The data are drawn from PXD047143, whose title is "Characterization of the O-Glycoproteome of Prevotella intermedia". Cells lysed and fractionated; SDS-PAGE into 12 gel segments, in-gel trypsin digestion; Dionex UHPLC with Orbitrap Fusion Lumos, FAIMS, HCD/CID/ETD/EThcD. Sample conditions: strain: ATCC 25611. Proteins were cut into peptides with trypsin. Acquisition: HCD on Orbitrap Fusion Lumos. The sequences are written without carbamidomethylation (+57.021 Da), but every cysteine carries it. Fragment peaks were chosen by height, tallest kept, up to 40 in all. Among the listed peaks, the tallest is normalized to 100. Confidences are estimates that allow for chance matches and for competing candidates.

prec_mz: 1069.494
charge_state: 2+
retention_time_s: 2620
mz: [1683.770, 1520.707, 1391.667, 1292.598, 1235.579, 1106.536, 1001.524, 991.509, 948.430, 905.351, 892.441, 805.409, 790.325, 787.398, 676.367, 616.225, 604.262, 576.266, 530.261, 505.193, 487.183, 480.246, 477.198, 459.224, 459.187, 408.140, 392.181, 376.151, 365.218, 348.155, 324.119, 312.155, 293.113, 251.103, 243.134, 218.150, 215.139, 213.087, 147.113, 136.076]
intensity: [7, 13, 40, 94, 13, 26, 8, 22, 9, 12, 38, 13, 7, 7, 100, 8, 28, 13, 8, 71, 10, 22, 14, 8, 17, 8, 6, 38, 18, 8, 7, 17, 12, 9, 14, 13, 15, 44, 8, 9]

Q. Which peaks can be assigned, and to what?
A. y1 +K = 147.113, y2 +A = 218.150, y3 +F = 365.218, y4 +D = 480.246, y6 +PV = 676.367, y7 +E = 805.409, y8 +S = 892.441, y9 +V = 991.509, y10 +D = 1106.536, y11 +E = 1235.579, y12 +G = 1292.598, y13 +V = 1391.667, y14 +E = 1520.707, y15 +Y = 1683.770, y17++ +PD = 948.430, b2 +IE = 243.134, y7-H2O = 787.398, a2 = 215.139, int. PD = 213.087, int. YE = 293.113, int. PVD = 312.155, int. PDY = 376.151, int. YEV = 392.181, int. DYE = 408.140, int. PVDF = 459.224, int. EPDY = 505.193, int. PVDFA = 530.261, int. PDYEV = 604.262, immonium Y = 136.076

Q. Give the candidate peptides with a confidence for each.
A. IEPDYEVGEDVSEPVDFAK
P(correct): 99%

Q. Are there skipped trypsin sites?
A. Zero missed sites.

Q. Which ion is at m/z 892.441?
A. The ion y8 accounts for m/z 892.441: the last 8 residues (SEPVDFAK), charge 1+.

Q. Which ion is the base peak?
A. mz=676.367; ion=y6; description=the last 6 residues (PVDFAK), charge 1+

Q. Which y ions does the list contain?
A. y1, y2, y3, y4, y6, y7, y8, y9, y10, y11, y12, y13, y14, y15 and y17.